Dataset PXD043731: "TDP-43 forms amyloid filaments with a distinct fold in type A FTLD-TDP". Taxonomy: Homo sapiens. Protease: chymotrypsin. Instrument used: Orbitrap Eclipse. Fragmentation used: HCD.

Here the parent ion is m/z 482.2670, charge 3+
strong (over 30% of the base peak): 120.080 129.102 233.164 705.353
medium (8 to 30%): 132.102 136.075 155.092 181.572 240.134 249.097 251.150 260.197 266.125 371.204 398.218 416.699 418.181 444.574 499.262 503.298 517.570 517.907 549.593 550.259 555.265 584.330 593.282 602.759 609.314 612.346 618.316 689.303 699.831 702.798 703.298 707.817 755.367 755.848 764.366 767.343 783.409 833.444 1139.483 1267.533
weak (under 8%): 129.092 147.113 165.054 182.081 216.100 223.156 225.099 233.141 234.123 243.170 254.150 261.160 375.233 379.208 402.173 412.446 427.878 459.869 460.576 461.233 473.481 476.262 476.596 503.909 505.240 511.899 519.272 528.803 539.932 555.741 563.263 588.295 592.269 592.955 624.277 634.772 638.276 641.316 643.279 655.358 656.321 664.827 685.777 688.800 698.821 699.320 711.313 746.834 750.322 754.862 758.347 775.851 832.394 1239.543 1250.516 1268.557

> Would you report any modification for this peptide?
Negative.

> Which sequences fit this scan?
RVDQLKSDQSRL
How sure: very strong, 99%

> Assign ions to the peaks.
b2-NH3²⁺ = 120.080 | y1 = 132.102 | b3 = 371.204 | y3 = 375.233 | parent-H2O³⁺ = 476.262 | parent-NH3³⁺ = 476.596 | b4 = 499.262 | y4 = 503.298 | b5 = 612.346 | y5 = 618.316 | y6 = 705.353 | y7 = 833.444

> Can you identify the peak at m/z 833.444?
m/z 833.444 = y7; the last 7 residues (KSDQSRL), charge 1+.

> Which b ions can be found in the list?
b3, b4 and b5.